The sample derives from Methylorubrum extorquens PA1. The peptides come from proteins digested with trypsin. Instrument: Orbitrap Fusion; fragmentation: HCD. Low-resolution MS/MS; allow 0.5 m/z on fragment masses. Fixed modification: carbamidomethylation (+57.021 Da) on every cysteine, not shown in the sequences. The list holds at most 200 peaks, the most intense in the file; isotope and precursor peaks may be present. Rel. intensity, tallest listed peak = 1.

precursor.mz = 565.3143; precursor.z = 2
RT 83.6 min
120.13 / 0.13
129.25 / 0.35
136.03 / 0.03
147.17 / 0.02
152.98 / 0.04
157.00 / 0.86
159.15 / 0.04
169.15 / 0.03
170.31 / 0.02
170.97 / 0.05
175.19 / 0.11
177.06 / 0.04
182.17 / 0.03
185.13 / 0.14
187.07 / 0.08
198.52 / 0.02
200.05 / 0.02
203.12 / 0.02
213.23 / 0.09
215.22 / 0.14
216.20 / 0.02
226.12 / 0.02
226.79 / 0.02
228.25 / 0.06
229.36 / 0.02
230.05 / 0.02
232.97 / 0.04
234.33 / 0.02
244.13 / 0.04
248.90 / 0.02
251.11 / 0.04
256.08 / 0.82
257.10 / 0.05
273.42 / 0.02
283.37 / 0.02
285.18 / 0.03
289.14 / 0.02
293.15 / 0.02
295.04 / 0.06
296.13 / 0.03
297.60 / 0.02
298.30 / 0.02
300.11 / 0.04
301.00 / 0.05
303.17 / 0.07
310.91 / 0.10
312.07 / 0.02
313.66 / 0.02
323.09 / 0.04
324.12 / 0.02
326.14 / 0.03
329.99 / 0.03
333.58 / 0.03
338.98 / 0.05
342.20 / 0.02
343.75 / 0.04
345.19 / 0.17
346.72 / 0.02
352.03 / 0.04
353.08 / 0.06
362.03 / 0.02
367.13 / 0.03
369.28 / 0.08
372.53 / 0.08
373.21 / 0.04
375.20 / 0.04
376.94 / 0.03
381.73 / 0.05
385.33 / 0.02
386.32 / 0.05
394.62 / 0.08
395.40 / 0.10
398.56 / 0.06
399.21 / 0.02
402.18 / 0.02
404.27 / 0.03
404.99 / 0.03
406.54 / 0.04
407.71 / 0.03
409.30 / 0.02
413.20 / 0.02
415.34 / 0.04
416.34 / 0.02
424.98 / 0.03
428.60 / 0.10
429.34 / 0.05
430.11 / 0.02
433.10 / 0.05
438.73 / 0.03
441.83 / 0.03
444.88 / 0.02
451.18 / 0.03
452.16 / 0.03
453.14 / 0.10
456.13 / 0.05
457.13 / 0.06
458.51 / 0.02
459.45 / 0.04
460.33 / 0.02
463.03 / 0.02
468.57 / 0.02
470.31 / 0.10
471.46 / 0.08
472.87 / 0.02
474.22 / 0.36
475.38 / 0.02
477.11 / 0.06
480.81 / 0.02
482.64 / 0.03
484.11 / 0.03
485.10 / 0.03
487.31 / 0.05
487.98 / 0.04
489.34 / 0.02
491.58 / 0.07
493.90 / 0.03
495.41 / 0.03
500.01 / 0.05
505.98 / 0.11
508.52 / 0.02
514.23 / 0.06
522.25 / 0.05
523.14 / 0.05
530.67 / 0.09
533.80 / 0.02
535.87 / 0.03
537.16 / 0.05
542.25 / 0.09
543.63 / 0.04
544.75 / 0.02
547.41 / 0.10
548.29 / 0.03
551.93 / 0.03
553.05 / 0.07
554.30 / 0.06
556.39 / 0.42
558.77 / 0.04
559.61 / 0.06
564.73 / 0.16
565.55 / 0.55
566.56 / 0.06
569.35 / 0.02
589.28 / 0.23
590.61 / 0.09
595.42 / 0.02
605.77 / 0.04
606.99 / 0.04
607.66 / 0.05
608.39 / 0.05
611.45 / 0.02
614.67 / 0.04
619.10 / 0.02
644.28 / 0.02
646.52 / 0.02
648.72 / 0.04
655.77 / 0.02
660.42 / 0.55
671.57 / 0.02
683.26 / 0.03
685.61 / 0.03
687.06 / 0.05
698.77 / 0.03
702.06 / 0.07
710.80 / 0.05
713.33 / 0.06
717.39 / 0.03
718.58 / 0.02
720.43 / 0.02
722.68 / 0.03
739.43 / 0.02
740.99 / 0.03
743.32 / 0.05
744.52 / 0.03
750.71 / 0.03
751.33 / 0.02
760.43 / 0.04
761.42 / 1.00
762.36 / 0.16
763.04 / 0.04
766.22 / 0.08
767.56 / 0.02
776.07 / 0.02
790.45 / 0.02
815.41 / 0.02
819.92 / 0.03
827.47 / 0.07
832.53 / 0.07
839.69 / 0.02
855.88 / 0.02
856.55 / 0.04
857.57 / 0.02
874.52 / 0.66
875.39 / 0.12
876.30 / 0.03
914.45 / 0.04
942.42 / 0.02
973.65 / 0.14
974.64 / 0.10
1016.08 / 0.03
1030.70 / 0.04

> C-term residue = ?
That is arginine (R).

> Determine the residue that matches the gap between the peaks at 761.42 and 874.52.
Observed 113.10, residue mass 113.08, matched to leucine or isoleucine (L/I).

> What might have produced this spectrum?
- (carb)-LVITADEGLR | strong

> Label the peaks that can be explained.
129.25,a1
157.00,b1
175.19,y1
256.08,b2
345.19,y3
369.28,b3
470.31,b4
474.22,y4
475.38,y4 M+1
556.39,precursor-H2O^2
589.28,y5
660.42,y6
761.42,y7
762.36,y7 M+1
874.52,y8
875.39,y8 M+1
973.65,y9
974.64,y9 M+1

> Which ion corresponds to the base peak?
The annotation at m/z 761.42 is y7, which stands for the last 7 residues (TADEGLR), charge 1+.

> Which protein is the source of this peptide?
Acetyl-coenzyme A synthetase (acsA, A9W5V0), residues 181 to 190.